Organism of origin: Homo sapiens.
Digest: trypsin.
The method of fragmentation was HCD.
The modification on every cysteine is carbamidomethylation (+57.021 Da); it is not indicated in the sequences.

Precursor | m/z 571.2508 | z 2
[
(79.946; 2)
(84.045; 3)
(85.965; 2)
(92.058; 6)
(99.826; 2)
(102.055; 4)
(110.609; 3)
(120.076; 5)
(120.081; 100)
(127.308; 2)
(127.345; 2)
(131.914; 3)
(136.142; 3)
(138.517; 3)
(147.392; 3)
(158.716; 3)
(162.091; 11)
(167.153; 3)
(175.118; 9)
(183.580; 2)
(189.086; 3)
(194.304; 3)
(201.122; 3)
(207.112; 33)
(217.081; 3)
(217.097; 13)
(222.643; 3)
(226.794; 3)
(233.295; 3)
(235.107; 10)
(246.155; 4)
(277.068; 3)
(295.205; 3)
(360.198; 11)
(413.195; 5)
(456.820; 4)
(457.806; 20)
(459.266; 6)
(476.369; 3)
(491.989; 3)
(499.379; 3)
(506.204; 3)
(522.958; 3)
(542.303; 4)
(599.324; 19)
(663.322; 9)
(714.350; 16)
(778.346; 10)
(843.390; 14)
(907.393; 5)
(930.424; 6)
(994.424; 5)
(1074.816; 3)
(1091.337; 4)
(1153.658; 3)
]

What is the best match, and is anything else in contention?
FSEDGM(ox)VNAR
ID confidence: 99%

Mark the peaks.
84.05: immonium E-H2O
102.06: immonium E
120.08: immonium F
175.12: y1
189.09: int(SE-CO)
207.11: a2
217.08: int(SE)
217.10: b2-H2O
235.11: b2
246.16: y2
360.20: y3
459.27: y4
542.30: y5-CH4SO
599.32: y6-CH4SO
663.32: y6
714.35: y7-CH4SO
778.35: y7
843.39: y8-CH4SO
907.39: y8
930.42: y9-CH4SO
994.42: y9

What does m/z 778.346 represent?
m/z 778.346, ion y7, the last 7 residues (DGMVNAR), charge 1+.

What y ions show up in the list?
y1, y2, y3, y4, y6, y7, y8 and y9.

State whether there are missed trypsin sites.
Zero missed sites.

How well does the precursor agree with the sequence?
The calculated m/z is 571.2508, so the error is +0.1 ppm.